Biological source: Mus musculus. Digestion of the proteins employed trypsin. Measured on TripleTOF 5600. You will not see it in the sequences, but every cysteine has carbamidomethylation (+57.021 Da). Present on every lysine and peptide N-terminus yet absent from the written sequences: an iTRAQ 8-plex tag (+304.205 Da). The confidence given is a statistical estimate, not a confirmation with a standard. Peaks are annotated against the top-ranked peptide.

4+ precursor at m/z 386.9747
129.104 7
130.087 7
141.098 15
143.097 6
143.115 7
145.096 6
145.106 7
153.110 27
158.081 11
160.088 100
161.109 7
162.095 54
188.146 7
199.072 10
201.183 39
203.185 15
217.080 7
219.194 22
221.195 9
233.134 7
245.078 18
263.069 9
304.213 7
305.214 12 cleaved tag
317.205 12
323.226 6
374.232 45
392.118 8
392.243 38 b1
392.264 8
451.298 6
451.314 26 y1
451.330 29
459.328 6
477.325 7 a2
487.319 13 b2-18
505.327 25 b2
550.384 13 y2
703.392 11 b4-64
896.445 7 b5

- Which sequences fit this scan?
  SLM(ox)DEVVK
Certainty: high, 99%
Other contenders: none found

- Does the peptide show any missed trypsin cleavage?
  None.